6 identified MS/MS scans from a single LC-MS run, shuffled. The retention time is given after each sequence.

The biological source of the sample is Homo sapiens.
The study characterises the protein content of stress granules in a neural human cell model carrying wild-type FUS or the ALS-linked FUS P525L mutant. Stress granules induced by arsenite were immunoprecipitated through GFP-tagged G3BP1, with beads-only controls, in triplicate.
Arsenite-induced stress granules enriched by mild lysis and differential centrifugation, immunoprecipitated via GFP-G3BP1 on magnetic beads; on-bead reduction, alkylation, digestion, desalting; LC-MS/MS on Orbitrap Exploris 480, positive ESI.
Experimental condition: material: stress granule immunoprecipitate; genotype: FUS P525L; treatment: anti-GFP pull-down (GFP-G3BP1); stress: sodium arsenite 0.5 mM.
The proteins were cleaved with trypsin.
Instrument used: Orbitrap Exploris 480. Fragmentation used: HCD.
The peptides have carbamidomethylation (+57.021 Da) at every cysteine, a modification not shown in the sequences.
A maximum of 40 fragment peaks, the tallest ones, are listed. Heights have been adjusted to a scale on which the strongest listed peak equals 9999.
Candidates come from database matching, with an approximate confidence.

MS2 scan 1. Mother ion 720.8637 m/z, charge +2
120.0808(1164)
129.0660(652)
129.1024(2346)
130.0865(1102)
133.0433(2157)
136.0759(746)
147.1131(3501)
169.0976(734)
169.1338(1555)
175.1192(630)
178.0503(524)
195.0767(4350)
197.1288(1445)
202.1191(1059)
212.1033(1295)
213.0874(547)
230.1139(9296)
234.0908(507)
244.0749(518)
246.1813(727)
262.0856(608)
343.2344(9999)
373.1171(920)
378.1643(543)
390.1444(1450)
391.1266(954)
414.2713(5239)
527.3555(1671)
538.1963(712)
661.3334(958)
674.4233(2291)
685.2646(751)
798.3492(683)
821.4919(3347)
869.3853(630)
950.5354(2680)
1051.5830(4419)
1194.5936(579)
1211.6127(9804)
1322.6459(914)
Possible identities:
1. TQCTEFFLAPVK: 0.99
Assigned peaks: 120.0808 [immonium F], 129.1024 [y_1-18], 130.0865 [y_1-17], 133.0433 [immonium C(cam)], 147.1131 [y_1], 169.0976 [int(AP)], 169.1338 [int(PV-28)], 197.1288 [int(PV)], 202.1191 [a_2], 212.1033 [b_2-18], 213.0874 [b_2-17], 230.1139 [b_2], 234.0908 [int(CT-28)], 244.0749 [int(CT-18)], 246.1813 [y_2], 262.0856 [int(CT)], 343.2344 [y_3], 373.1171 [b_3-17], 378.1643 [int(TEF)], 390.1444 [b_3], 391.1266 [int(CTE)], 414.2713 [y_4], 527.3555 [y_5], 538.1963 [int(CTEF)], 661.3334 [y_11-18^2], 674.4233 [y_6], 821.4919 [y_7], 950.5354 [y_8], 1051.5830 [y_9], 1194.5936 [y_10-17], 1211.6127 [y_10], 1322.6459 [y_11-17]
Recorded at 31.3 min

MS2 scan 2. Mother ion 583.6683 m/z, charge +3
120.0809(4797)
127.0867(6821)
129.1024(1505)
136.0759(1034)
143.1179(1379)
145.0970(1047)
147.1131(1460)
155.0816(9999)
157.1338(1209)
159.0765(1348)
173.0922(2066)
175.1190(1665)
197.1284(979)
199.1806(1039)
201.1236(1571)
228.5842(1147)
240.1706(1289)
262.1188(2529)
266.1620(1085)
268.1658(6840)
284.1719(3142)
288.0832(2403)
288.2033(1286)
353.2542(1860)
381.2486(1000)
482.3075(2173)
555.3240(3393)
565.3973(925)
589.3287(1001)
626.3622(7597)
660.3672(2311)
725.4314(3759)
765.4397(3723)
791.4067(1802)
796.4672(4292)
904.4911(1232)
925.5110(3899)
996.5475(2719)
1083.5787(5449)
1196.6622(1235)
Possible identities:
1. GPLLTALSAEAVASALHK: 0.99
Assigned peaks: 127.0867 [a_2], 129.1024 [y_1-18], 145.0970 [int(TA-28)], 147.1131 [y_1], 155.0816 [b_2], 159.0765 [int(SA)], 173.0922 [int(TA)], 201.1236 [int(LS)], 240.1706 [a_3], 266.1620 [y_2-18], 268.1658 [b_3], 284.1719 [y_2], 353.2542 [a_4], 381.2486 [b_4], 555.3240 [y_5], 626.3622 [y_6], 725.4314 [y_7], 796.4672 [y_8], 925.5110 [y_9], 996.5475 [y_10], 1083.5787 [y_11], 1196.6622 [y_12]
Recorded at 36.6 min

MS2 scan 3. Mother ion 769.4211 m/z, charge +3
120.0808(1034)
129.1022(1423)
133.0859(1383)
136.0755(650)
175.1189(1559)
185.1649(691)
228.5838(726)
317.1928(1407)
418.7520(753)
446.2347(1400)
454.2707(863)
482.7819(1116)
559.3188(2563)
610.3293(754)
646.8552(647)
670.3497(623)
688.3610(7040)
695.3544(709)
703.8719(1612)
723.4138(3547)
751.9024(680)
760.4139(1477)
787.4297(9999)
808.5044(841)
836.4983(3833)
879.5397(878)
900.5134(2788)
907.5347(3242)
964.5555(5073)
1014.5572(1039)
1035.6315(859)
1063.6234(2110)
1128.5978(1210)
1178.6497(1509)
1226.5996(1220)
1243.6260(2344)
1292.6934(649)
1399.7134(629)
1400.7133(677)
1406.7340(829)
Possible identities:
1. RPGLEGLLAGVDNNLVELEAAR: 0.99
Assigned peaks: 175.1189 [y_1], 317.1928 [y_3], 418.7520 [b_8^2], 446.2347 [y_4], 454.2707 [b_9^2], 482.7819 [b_10^2], 559.3188 [y_5], 610.3293 [b_6], 646.8552 [b_13^2], 670.3497 [y_6-18], 688.3610 [y_6], 695.3544 [b_14-17^2], 703.8719 [b_14^2], 723.4138 [b_7], 751.9024 [b_15-17^2], 760.4139 [b_15^2], 787.4297 [y_7], 808.5044 [a_8], 836.4983 [b_8], 879.5397 [a_9], 900.5134 [y_8], 907.5347 [b_9], 964.5555 [b_10], 1014.5572 [y_9], 1035.6315 [a_11], 1063.6234 [b_11], 1128.5978 [y_10], 1178.6497 [b_12], 1226.5996 [y_11-17], 1243.6260 [y_11], 1292.6934 [b_13], 1399.7134 [y_13], 1400.7133 [y_13 13C], 1406.7340 [b_14]
Recorded at 42.3 min

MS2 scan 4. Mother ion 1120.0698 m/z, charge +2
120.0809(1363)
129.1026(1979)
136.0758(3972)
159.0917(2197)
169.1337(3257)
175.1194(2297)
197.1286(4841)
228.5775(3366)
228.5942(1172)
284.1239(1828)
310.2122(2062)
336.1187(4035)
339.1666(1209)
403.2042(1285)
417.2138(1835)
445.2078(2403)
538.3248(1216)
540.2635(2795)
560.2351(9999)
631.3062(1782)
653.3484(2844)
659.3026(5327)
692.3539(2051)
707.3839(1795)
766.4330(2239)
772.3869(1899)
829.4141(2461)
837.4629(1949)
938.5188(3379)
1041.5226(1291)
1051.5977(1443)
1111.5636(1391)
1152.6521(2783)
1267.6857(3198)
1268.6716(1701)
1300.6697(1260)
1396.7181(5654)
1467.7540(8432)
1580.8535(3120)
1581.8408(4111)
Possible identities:
1. [Gln->pyro-Glu]-QIGYDVLAEDTITALLHNNR: 0.99
Assigned peaks: 136.0758 [immonium Y], 175.1194 [y_1], 197.1286 [a_2], 336.1187 [int(GYD)], 403.2042 [y_3], 417.2138 [a_4], 445.2078 [b_4], 540.2635 [y_4], 560.2351 [b_5], 631.3062 [a_6], 653.3484 [y_5], 659.3026 [b_6], 766.4330 [y_6], 772.3869 [b_7], 837.4629 [y_7], 938.5188 [y_8], 1051.5977 [y_9], 1111.5636 [p-17^2], 1152.6521 [y_10], 1267.6857 [y_11], 1396.7181 [y_12], 1467.7540 [y_13], 1580.8535 [y_14]
Recorded at 44.6 min

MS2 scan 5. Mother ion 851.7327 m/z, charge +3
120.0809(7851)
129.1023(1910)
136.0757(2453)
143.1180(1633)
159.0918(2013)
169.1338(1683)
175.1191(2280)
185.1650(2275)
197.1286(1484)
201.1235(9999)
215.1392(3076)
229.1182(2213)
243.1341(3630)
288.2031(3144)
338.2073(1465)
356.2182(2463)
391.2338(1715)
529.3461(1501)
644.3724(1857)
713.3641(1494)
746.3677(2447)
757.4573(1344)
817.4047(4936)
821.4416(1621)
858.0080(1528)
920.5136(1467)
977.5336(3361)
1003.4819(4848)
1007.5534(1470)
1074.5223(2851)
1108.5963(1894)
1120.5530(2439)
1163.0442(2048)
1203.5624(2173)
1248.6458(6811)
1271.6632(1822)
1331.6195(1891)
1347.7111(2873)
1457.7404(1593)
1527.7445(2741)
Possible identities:
1. DIDEQTQEHWYTSYIDLLQR: 0.99
Assigned peaks: 136.0757 [immonium Y], 159.0918 [immonium W], 175.1191 [y_1], 201.1235 [a_2], 229.1182 [b_2], 529.3461 [y_4], 644.3724 [y_5], 757.4573 [y_6], 920.5136 [y_7], 1007.5534 [y_8], 1108.5963 [y_9], 1163.0442 [y_18^2], 1271.6632 [y_10], 1457.7404 [y_11]
Further peaks fit a co-eluting peptide: EILVGDVGVTITDPFK (2+), giving 243.1341 [b_2], 356.2182 [b_3], 391.2338 [y_3], 821.4416 [y_7], 977.5336 [y_9], 1248.6458 [y_12], 1347.7111 [y_13]
Recorded at 40.1 min

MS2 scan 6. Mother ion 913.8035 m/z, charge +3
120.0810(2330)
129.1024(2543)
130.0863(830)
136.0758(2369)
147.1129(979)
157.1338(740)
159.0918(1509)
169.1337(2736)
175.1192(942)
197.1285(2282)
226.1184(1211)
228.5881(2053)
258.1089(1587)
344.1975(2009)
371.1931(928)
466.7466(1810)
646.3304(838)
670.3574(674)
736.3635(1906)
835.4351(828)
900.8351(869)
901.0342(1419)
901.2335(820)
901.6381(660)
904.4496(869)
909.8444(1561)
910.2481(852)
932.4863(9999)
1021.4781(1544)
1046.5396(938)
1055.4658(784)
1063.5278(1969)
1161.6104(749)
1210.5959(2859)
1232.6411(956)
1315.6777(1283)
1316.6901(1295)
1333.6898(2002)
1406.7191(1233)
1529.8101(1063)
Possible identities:
1. AGELWLPHGTVATPVFMPVGTQATMK: 0.99
Assigned peaks: 120.0810 [immonium F], 129.1024 [y_1-18], 130.0863 [y_1-17], 147.1129 [y_1], 159.0918 [immonium W], 169.1337 [int(PV-28)], 197.1285 [int(PV)], 258.1089 [b_3], 344.1975 [int(PVF)], 371.1931 [b_4], 466.7466 [y_9^2], 646.3304 [y_12-18^2], 670.3574 [b_6], 736.3635 [y_7], 835.4351 [y_8], 932.4863 [y_9], 1063.5278 [y_10], 1161.6104 [b_11], 1210.5959 [y_11], 1232.6411 [b_12], 1315.6777 [b_13-18], 1316.6901 [b_13-18 13C], 1333.6898 [b_13], 1406.7191 [y_13], 1529.8101 [b_15]
Recorded at 38.0 min